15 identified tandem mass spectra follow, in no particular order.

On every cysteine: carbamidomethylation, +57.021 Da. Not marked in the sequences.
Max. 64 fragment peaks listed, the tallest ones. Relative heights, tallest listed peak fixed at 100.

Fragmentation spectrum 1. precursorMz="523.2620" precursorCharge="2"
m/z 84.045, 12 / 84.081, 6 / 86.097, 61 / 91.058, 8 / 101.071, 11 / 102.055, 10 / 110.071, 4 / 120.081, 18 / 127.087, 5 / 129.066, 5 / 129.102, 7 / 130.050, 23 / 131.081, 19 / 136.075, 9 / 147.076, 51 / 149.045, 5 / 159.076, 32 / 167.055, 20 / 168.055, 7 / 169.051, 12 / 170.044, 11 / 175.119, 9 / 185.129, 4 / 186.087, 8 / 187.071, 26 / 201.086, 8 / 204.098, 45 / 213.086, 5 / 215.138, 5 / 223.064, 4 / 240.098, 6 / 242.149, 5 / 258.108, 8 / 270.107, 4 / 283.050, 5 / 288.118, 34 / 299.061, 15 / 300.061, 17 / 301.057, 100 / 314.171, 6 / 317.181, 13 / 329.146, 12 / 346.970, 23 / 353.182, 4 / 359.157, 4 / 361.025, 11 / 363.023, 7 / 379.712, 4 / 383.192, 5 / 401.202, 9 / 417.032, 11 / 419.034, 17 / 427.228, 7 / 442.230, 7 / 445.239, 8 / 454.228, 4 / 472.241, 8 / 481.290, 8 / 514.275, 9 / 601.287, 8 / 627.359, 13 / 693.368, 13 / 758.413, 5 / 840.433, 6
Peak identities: 84.045 = E-H2O immonium | 86.097 = L/I immonium | 101.071 = Q immonium | 102.055 = E immonium | 129.066 = y1-H2O | 130.050 = y1-NH3 | 131.081 = a2 | 147.076 = y1 | 159.076 = b2 | 185.129 = int. LA | 186.087 = y2-H2O | 187.071 = y2-NH3 | 201.086 = int. AE | 204.098 = y2 | 240.098 = int. EQ-H2O | 242.149 = int. QL | 258.108 = int. EQ | 270.107 = b3-H2O | 288.118 = b3 | 314.171 = int. AEL | 317.181 = y3 | 329.146 = int. AEQ | 383.192 = b4-H2O | 401.202 = b4 | 427.228 = y4-H2O | 442.230 = int. LAEQ | 445.239 = y4 | 454.228 = b5-H2O | 472.241 = b5 | 601.287 = b6
Hits:
  SAELAEQLGQ [0.99]

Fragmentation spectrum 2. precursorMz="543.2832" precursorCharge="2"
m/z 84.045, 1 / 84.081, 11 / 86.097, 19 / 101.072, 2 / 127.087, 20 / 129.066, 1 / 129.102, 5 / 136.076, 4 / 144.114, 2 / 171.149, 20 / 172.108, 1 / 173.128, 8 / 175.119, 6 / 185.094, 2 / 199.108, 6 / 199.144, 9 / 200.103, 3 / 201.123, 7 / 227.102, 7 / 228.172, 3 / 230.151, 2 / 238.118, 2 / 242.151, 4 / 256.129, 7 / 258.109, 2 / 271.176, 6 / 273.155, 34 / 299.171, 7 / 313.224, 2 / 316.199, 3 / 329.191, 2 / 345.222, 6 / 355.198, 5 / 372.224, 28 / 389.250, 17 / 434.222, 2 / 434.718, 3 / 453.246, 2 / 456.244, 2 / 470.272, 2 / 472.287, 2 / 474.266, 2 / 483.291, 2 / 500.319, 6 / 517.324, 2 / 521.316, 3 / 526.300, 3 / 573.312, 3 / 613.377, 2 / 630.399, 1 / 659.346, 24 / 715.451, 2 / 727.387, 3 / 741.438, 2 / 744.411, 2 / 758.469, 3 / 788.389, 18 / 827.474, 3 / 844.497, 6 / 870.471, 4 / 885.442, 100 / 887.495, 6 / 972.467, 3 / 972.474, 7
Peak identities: 84.045 = E-H2O immonium | 86.097 = L/I immonium | 101.072 = Q immonium | 173.128 = a2 | 175.119 = y1 | 185.094 = int. SP | 199.108 = int. PE-CO | 201.123 = b2 | 227.102 = int. PE | 258.109 = int. QE | 271.176 = y2-NH3 | 345.222 = y3 | 434.222 = y8-H2O++ | 474.266 = y4 | 659.346 = y6 | 788.389 = y7 | 885.442 = y8 | 972.474 = y9
Hits:
  ISPEGQEGLR [0.99]

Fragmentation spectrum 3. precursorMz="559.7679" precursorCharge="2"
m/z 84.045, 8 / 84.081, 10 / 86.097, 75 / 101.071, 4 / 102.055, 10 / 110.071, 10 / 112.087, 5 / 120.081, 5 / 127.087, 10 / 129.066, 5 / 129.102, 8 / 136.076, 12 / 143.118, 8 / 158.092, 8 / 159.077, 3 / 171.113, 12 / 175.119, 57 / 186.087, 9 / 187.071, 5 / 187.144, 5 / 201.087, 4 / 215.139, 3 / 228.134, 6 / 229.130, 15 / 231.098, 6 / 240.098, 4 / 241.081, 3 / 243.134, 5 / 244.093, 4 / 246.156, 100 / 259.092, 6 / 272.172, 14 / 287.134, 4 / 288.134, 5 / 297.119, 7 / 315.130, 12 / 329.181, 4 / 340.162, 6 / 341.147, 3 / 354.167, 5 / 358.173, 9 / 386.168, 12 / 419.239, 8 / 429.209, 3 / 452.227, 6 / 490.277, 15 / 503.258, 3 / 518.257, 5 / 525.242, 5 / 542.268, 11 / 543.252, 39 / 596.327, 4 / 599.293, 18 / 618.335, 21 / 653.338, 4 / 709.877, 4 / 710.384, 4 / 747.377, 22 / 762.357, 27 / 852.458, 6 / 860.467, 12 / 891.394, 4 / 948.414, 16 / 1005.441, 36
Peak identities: 84.045 = E-H2O immonium | 86.097 = L/I immonium | 102.055 = E immonium | 112.087 = R-NH3 immonium | 120.081 = F immonium | 136.076 = Y immonium | 143.118 = a2 | 158.092 = y1-NH3 | 171.113 = b2 | 175.119 = y1 | 228.134 = b3 | 244.093 = int. GGE | 452.227 = y3 | 599.293 = y4 | 762.357 = y5 | 891.394 = y6 | 948.414 = y7 | 1005.441 = y8
Hits:
  LGGEYFYNR [0.99]

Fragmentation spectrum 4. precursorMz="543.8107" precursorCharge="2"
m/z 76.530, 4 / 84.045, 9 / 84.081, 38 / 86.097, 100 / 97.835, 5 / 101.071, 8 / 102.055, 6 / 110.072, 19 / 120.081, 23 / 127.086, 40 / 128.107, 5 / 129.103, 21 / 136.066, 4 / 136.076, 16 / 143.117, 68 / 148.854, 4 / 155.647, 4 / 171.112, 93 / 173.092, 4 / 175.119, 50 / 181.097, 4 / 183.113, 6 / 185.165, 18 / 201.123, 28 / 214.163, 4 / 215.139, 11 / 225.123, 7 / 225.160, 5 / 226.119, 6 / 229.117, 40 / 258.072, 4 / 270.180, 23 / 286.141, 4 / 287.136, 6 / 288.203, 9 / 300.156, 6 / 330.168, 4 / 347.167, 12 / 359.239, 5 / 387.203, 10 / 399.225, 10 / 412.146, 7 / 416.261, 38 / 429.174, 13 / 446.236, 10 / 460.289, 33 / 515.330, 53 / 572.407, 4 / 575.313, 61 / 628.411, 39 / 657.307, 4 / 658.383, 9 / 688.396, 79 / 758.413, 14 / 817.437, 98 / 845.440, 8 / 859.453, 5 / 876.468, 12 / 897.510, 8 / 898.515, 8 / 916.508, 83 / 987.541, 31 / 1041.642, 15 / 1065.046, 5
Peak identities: 84.045 = E-H2O immonium | 86.097 = L/I immonium | 102.055 = E immonium | 143.117 = a2 | 171.112 = b2 | 173.092 = int. TA | 175.119 = y1 | 201.123 = int. VE-CO | 229.117 = int. VE | 270.180 = b3 | 288.203 = y2 | 300.156 = int. AVE | 330.168 = int. IDT | 359.239 = y3 | 399.225 = b4 | 460.289 = y4 | 575.313 = y5 | 688.396 = y6 | 817.437 = y7 | 916.508 = y8 | 987.541 = y9
Hits:
  VAVEIDTALR [0.99]

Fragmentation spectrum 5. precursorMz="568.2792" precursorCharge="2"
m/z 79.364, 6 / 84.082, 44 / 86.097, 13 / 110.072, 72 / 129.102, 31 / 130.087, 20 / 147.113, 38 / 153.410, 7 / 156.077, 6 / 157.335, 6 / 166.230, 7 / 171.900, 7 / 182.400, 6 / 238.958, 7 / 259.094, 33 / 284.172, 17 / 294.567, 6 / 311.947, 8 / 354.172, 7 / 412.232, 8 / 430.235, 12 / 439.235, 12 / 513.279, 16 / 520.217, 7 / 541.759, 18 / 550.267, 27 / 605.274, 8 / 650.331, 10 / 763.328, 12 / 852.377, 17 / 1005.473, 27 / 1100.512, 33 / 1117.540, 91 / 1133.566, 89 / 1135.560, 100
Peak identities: 84.082 = K-NH3 immonium | 86.097 = L/I immonium | 110.072 = H immonium | 129.102 = y1-H2O | 130.087 = y1-NH3 | 147.113 = y1 | 259.094 = b2 | 284.172 = y2 | 354.172 = b3-H2O | 412.232 = y4 | 430.235 = y8-H2O++ | 439.235 = y8++ | 513.279 = y5 | 605.274 = b5-H2O | 650.331 = y6 | 763.328 = b7-H2O | 852.377 = b8
Hits:
  EELNHTGAHK [0.99]

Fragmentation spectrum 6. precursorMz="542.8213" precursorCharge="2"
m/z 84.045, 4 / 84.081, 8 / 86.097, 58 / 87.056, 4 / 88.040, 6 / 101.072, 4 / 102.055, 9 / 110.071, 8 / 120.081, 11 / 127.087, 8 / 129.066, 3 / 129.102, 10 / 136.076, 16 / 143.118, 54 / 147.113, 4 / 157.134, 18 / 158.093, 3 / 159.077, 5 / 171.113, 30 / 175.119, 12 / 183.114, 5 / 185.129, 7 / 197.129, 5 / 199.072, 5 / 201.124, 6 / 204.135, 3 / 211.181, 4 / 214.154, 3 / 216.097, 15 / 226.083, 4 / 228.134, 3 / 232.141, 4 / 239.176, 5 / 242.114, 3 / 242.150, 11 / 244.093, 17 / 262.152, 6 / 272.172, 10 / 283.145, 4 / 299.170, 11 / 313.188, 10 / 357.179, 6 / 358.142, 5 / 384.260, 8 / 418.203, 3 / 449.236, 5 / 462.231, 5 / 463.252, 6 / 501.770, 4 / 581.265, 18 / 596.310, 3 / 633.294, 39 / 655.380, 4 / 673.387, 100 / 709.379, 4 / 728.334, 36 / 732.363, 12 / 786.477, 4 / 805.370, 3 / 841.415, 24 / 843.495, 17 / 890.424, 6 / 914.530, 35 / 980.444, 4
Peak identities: 84.081 = K-NH3 immonium | 86.097 = L/I immonium | 101.072 = int. AG-CO | 129.066 = int. AG | 129.102 = y1-H2O | 143.118 = a2 | 147.113 = y1 | 171.113 = b2 | 201.124 = y2-NH3 | 214.154 = a3 | 228.134 = int. VAG | 242.150 = b3 | 299.170 = b4 | 463.252 = y5 | 655.380 = y7-H2O | 673.387 = y7 | 786.477 = y8 | 843.495 = y9 | 914.530 = y10
Hits:
  AVAGLPLGSTAK [0.99]

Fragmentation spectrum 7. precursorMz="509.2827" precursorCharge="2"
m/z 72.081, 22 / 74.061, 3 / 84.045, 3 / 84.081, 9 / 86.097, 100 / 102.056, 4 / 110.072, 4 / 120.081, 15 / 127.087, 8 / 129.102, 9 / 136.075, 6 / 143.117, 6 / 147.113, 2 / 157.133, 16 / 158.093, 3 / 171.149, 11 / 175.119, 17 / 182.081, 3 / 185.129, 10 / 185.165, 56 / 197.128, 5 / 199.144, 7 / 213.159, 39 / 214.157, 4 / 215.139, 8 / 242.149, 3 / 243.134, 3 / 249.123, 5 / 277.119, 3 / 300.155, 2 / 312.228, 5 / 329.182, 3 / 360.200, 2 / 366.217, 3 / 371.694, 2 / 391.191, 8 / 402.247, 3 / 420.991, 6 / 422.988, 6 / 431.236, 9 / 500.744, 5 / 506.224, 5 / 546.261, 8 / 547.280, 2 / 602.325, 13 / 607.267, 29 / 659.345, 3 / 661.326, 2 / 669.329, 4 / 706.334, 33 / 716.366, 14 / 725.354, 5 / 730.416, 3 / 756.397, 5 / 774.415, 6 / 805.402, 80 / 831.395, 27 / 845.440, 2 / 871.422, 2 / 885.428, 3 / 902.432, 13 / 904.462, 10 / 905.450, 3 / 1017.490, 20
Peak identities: 72.081 = V immonium | 74.061 = T immonium | 84.045 = E-H2O immonium | 86.097 = L/I immonium | 102.056 = E immonium | 158.093 = y1-NH3 | 171.149 = int. VV-CO | 175.119 = y1 | 185.165 = a2 | 199.144 = int. VV | 213.159 = b2 | 312.228 = b3 | 391.191 = y3 | 506.224 = y4 | 607.267 = y5 | 706.334 = y6 | 805.402 = y7
Hits:
  IVVVTDSER [0.99]

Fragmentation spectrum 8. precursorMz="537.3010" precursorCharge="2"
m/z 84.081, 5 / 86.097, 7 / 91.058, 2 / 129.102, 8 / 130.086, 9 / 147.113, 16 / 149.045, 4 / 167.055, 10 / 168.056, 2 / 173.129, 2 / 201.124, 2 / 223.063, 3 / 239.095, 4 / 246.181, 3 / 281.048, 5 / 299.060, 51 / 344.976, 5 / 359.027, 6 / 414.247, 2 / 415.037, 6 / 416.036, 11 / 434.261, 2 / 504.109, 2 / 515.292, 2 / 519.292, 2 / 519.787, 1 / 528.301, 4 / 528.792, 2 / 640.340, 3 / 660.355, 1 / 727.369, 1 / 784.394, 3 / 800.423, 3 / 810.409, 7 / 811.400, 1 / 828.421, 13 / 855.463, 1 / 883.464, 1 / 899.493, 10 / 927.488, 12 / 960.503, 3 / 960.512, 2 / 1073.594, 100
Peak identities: 84.081 = K-NH3 immonium | 86.097 = L/I immonium | 129.102 = y1-H2O | 130.086 = y1-NH3 | 147.113 = y1 | 173.129 = a2 | 201.124 = b2 | 246.181 = y2 | 414.247 = b4 | 434.261 = y4 | 528.301 = precursor-H2O++ | 528.792 = precursor-NH3++ | 640.340 = b6 | 660.355 = y6 | 727.369 = b7 | 800.423 = a8 | 810.409 = b8-H2O | 811.400 = b8-NH3 | 828.421 = b8 | 855.463 = y8-H2O | 899.493 = a9 | 927.488 = b9 | 960.512 = y9 | 1073.594 = precursor
Hits:
  LSGRPESTVK [0.99]

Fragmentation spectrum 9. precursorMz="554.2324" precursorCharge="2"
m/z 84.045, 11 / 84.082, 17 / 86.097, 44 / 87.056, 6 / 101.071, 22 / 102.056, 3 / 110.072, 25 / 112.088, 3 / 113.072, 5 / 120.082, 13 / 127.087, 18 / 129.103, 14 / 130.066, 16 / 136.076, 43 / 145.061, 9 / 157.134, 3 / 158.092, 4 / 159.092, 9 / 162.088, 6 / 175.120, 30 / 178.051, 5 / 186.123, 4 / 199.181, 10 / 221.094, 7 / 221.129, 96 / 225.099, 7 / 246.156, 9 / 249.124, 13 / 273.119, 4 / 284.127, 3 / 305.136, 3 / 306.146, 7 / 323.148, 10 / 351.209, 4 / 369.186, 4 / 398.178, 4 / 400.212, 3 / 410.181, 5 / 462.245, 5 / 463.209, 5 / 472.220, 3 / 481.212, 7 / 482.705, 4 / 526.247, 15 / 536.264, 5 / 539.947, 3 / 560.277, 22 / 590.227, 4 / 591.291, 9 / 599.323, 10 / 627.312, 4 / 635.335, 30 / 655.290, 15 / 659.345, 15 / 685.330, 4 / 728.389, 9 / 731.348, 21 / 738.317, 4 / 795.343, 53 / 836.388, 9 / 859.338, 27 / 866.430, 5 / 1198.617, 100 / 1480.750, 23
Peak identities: 84.045 = E-H2O immonium | 102.056 = E immonium | 112.088 = R-NH3 immonium | 120.082 = F immonium | 158.092 = y1-NH3 | 175.120 = y1 | 221.129 = a2 | 249.124 = b2 | 306.146 = b3 | 462.245 = y4-CH4SO | 526.247 = y4 | 591.291 = y5-CH4SO | 655.290 = y5
Hits:
  TFGM(+15.99)EGM(+15.99)FR [0.99]

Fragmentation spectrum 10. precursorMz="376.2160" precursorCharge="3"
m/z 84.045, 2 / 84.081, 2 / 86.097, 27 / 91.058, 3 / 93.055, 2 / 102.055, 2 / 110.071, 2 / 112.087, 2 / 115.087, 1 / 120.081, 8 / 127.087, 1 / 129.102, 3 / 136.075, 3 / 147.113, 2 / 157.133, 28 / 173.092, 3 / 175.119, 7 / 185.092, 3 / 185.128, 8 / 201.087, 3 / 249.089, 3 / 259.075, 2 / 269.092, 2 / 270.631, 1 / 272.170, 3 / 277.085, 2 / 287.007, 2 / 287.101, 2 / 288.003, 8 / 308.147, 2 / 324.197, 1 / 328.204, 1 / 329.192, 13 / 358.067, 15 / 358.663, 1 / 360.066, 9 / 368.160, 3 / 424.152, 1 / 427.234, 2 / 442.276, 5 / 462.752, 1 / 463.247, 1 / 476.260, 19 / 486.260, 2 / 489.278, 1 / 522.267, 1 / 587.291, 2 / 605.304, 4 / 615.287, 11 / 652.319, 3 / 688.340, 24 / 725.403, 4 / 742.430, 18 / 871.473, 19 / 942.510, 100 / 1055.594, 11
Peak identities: 84.045 = E-H2O immonium | 86.097 = L/I immonium | 102.055 = E immonium | 112.087 = R-NH3 immonium | 157.133 = a2 | 173.092 = int. AE-CO | 175.119 = y1 | 185.128 = b2 | 201.087 = int. AE | 328.204 = y6++ | 427.234 = y8-H2O++ | 442.276 = y4 | 462.752 = y9-H2O++ | 463.247 = y9-NH3++ | 725.403 = y7-NH3 | 742.430 = y7 | 871.473 = y8 | 942.510 = y9 | 1055.594 = y10
Hits:
  ALAESGRPLGR [0.98]

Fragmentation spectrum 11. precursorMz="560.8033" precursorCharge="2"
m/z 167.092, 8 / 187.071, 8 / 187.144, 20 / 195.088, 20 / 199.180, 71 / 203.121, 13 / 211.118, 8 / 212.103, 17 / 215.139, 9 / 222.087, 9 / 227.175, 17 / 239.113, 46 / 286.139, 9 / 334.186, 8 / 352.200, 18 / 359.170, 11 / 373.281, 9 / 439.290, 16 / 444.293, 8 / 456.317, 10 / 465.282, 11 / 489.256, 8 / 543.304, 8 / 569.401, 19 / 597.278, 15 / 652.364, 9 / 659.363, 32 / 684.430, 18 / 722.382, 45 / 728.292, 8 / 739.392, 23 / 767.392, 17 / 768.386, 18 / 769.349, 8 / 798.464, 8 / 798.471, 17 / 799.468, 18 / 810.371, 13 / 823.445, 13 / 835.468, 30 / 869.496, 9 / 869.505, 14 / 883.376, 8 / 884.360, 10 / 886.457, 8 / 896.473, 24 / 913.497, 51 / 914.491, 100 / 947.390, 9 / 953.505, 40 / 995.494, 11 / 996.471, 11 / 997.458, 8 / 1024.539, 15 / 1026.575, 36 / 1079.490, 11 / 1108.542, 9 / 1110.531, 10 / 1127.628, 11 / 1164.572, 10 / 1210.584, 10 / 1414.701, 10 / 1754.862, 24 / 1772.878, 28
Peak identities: 187.071 = b2 | 286.139 = b3 | 444.293 = y4 | 722.382 = y6 | 835.468 = y7
Hits:
  EGVLYDLVGR [0.90]

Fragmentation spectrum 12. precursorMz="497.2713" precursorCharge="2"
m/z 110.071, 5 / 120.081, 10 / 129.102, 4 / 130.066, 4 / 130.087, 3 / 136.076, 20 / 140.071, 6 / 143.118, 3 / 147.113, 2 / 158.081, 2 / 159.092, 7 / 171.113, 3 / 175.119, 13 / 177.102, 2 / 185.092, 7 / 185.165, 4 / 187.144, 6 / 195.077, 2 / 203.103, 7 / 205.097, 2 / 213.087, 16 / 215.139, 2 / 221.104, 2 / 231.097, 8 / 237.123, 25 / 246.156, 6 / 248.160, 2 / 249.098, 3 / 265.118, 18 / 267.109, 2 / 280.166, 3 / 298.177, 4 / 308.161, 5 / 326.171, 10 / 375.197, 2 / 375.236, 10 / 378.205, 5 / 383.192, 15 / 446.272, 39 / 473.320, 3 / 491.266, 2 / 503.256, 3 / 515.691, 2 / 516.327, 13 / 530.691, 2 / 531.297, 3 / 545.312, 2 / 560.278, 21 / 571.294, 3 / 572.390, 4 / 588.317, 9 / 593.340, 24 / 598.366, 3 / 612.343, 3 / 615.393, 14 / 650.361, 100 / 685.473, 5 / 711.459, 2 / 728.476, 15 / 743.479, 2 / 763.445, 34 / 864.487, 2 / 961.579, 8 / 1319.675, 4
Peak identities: 120.081 = F immonium | 143.118 = int. IG-CO | 171.113 = int. IG | 175.119 = y1 | 177.102 = int. GF-CO | 187.144 = int. TI-CO | 203.103 = a2 | 205.097 = int. GF | 213.087 = b2-H2O | 215.139 = int. TI | 231.097 = b2 | 326.171 = b3-H2O | 375.236 = y3 | 383.192 = b4-H2O | 446.272 = y4 | 593.340 = y5 | 650.361 = y6 | 763.445 = y7 | 864.487 = y8
Hits:
  ETIGFATVR [0.99]

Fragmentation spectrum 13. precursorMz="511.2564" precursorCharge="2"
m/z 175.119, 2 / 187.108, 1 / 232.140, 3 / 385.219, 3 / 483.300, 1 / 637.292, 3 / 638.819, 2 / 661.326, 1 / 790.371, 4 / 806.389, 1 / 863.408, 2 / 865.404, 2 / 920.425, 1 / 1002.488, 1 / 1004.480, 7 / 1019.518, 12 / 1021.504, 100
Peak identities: 175.119 = y1 | 232.140 = y2 | 385.219 = b3 | 637.292 = y5 | 661.326 = b5 | 790.371 = b6 | 865.404 = y7 | 1021.504 = precursor
Hits:
  RLDFEEGR [0.90]

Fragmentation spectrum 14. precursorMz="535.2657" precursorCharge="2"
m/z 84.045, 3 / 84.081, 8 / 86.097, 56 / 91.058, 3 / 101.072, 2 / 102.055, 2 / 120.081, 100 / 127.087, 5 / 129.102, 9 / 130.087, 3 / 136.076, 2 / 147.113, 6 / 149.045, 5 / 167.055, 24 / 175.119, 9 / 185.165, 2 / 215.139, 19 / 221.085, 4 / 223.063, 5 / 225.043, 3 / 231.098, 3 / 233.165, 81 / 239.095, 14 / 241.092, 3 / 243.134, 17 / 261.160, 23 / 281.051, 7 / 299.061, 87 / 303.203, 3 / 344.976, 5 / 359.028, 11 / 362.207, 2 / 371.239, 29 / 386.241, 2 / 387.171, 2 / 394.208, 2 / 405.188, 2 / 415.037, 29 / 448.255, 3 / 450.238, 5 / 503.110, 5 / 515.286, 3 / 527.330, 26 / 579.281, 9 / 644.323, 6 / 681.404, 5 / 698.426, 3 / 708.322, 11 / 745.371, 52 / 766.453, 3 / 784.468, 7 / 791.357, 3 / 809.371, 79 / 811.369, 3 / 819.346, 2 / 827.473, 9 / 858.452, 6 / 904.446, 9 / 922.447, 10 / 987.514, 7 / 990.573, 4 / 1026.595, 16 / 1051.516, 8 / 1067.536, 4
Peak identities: 84.045 = E-H2O immonium | 84.081 = K-NH3 immonium | 86.097 = L/I immonium | 102.055 = E immonium | 120.081 = F immonium | 129.102 = y1-H2O | 130.087 = y1-NH3 | 147.113 = y1 | 215.139 = int. LT | 231.098 = int. TE | 233.165 = a2 | 261.160 = b2 | 303.203 = y3 | 362.207 = b3 | 386.241 = y4-CH4SO | 405.188 = y7++ | 450.238 = y4 | 515.286 = y5-CH4SO | 579.281 = y5 | 644.323 = y6-CH4SO | 708.322 = y6 | 745.371 = y7-CH4SO | 791.357 = y7-H2O | 809.371 = y7 | 858.452 = y8-CH4SO | 904.446 = y8-H2O | 922.447 = y8
Hits:
  FLTEEM(+15.99)GVK [0.99]

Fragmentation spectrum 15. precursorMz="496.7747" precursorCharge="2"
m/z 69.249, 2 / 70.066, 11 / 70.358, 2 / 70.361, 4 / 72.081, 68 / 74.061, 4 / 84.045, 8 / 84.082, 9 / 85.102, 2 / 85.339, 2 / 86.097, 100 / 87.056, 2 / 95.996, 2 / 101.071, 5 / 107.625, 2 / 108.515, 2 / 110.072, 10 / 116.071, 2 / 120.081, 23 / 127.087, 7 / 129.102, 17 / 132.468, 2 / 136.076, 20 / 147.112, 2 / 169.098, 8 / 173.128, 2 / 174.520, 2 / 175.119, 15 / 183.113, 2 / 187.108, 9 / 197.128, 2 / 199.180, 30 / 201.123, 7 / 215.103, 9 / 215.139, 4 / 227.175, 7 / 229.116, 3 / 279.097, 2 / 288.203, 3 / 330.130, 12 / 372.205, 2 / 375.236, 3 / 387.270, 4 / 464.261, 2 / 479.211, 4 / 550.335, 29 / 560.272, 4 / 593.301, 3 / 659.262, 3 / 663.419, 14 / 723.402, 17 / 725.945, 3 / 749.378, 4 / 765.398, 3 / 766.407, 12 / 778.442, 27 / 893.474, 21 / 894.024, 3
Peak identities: 72.081 = V immonium | 86.097 = L/I immonium | 136.076 = Y immonium | 175.119 = y1 | 187.108 = a2 | 201.123 = int. DI-CO | 215.103 = b2 | 229.116 = int. DI | 288.203 = y2 | 330.130 = b3 | 387.270 = y3 | 550.335 = y4 | 663.419 = y5 | 778.442 = y6 | 893.474 = y7
Hits:
  VDDIYVLR [0.99]

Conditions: The sample was obtained from Pseudomonas aeruginosa BWHPSA046. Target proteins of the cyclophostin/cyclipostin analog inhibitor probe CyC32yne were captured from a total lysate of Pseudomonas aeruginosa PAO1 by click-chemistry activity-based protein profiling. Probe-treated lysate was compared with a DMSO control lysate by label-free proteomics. Cleavage enzyme: trypsin. Instrument of acquisition: Q Exactive Plus. Note that fragments of known charge are reported as if singly charged.